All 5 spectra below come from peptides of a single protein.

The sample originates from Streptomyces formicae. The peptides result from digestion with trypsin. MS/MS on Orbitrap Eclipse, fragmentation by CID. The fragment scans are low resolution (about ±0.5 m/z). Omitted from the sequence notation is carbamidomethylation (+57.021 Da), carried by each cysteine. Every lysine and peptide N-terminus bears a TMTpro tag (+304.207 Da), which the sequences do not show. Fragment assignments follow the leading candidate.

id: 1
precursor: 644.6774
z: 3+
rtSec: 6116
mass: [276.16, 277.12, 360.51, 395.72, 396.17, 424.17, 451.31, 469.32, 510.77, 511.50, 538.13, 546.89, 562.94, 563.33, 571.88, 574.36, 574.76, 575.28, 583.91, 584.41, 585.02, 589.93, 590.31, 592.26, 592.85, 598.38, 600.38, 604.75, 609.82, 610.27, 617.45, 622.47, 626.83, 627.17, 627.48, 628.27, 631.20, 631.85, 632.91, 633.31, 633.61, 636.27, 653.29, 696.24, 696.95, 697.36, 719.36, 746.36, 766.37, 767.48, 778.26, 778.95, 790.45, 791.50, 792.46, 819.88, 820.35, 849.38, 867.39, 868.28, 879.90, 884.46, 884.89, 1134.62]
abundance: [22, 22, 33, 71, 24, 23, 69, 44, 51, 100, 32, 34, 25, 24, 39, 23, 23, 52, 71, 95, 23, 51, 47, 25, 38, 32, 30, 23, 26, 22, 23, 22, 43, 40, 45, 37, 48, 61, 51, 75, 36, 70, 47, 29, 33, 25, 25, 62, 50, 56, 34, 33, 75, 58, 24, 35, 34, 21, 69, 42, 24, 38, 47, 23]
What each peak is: 276.16 = y2 +TR, 538.13 = y4 +DF, 653.29 = y5 +D, 766.37 = y6 +L, 867.39 = y7 +T, 571.88 = y9^2 +FQ, 719.36 = b4, 790.45 = b5 +A, 583.91 = b8^2 +FQT, 879.90 = b13^2, 849.38 = y7-H2O, 562.94 = y9-H2O^2, 574.76 = b8-H2O^2, 424.17 = a1, 868.28 = y7 M+1
Interpretation: FGPLAFQTLDDFTR
Confidence: 0.99

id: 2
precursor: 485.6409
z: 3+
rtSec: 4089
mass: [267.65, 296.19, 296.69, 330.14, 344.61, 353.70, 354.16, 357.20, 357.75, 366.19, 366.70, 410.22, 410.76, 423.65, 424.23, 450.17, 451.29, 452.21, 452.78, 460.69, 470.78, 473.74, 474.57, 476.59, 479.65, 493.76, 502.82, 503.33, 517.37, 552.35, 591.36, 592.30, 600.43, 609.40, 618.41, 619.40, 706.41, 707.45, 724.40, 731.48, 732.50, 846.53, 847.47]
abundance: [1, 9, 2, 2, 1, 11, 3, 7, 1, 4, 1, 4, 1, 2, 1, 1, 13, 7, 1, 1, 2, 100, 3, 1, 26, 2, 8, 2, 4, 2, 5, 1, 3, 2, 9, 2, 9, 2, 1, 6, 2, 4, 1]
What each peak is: 451.29 = y1 +K, 724.40 = y4 +DGT, 517.37 = b2 +IV, 618.41 = b3 +T, 731.48 = b4 +I, 366.19 = b4^2, 846.53 = b5 +D, 502.82 = b7^2 +GT, 591.36 = y3-H2O, 706.41 = y4-H2O, 353.70 = y4-H2O^2, 410.22 = y5-H2O^2, 600.43 = b3-H2O, 357.20 = b4-H2O^2, 479.65 = precursor-H2O^3, 592.30 = y3-H2O M+1, 619.40 = b3 M+1, 707.45 = y4-H2O M+1, 732.50 = b4 M+1, 847.47 = b5 M+1
Interpretation: IVTIDGTK
Confidence: 0.99

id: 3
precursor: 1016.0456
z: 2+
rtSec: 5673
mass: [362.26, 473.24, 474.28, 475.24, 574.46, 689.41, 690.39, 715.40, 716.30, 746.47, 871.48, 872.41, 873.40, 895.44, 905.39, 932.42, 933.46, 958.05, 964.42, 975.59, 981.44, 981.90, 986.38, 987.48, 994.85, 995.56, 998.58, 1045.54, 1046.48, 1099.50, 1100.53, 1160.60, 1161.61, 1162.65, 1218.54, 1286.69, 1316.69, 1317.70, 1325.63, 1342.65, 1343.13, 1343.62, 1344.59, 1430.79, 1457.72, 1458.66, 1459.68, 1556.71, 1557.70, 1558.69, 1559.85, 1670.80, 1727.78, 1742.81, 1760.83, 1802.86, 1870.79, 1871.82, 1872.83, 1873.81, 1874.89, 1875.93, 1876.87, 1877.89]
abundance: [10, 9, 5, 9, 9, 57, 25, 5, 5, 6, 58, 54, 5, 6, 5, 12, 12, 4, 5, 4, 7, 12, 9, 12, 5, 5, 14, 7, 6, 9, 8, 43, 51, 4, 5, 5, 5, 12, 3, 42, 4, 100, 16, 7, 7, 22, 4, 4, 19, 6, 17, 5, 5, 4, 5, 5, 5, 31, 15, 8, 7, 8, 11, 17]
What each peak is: 473.24 = y4, 715.40 = y6 +IE, 871.48 = y8 +GV, 986.38 = y9 +D, 1099.50 = y10 +I, 1342.65 = y12 +GW, 1457.72 = y13 +D, 1556.71 = y14 +V, 362.26 = b1 +G, 475.24 = b2 +I, 574.46 = b3 +V, 689.41 = b4 +D, 746.47 = b5 +G, 932.42 = b6 +W, 1045.54 = b7 +I, 1160.60 = b8 +D, 1316.69 = b10 +GV, 1325.63 = y12-NH3, 1742.81 = b14-NH3, 690.39 = b4 M+1, 1046.48 = b7 M+1
Interpretation: GIVDGWIDGVIESNPR
Confidence: 0.99

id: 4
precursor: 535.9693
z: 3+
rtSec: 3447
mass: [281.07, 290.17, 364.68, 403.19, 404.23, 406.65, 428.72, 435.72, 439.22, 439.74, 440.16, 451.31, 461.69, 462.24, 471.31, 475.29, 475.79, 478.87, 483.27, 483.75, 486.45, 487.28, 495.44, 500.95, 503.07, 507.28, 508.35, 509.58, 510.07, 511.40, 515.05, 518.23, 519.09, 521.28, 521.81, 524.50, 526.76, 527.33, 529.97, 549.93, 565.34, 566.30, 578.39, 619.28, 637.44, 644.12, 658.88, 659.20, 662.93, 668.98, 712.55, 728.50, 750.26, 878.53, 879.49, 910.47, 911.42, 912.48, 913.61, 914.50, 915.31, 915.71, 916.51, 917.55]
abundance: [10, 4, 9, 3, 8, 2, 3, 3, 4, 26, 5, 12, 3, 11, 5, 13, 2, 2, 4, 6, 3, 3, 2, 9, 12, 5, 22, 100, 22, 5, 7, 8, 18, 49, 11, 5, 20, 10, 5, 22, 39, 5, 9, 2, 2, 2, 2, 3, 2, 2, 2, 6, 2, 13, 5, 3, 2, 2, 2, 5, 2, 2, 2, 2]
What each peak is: 451.31 = y1 +K, 508.35 = y2 +G, 565.34 = y3 +G, 728.50 = y4 +Y, 364.68 = y4^2, 428.72 = y6^2 +GA, 404.23 = b5^2, 878.53 = b6 +A, 439.74 = b6^2, 549.93 = b8^2 +YG, 578.39 = b9^2 +G, 521.28 = b7^2 or y8^2, 879.49 = b6 M+1
Interpretation: TCAIGAYGGK
Confidence: 0.99

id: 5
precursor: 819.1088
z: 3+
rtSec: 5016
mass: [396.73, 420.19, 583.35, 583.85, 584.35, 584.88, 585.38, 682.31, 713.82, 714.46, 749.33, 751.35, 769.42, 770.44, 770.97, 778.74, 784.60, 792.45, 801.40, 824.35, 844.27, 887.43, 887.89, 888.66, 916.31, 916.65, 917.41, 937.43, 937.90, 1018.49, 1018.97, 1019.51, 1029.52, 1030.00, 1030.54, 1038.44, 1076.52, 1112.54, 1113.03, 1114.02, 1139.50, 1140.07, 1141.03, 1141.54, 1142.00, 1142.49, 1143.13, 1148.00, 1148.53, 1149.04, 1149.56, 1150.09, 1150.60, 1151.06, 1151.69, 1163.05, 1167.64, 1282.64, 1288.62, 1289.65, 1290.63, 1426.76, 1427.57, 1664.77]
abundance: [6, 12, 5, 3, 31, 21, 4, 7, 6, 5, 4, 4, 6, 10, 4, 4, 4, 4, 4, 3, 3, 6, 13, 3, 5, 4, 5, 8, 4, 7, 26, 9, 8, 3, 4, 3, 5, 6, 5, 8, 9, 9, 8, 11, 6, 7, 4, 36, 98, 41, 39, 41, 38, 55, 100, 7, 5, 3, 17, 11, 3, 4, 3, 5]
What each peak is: 792.45 = y4, 396.73 = y4^2, 1167.64 = y7 +FVE, 584.35 = y7^2, 1282.64 = y8 +D, 1426.76 = y10 +GS, 713.82 = y10^2, 770.44 = y11^2 +I, 844.27 = y12^2 +F, 1018.97 = y15^2 +YVS, 420.19 = b1 +D, 583.35 = b2 +Y, 682.31 = b3 +V, 769.42 = b4 +S, 1029.52 = b6 +FI, 1288.62 = b9 +GSD, 1141.54 = b15^2, 751.35 = b4-H2O, 887.89 = y13^2 or b13-H2O^2, 1289.65 = b9 M+1, 1427.57 = y10 M+1
Interpretation: DYVSFIGSDFVEQGKR
Confidence: 0.99

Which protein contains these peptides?
Ribose ABC transport system, periplasmic ribose-binding protein RbsB (KY5_7372c, A0A291QKP0).

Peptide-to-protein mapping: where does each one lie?
TCAIGAYGGK (57-66), DYVSFIGSDFVEQGKR (171-186), IVTIDGTK (290-297), GIVDGWIDGVIESNPR (302-317), FGPLAFQTLDDFTR (318-331).

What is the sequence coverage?
That is 64 of 359 residues, so 18%.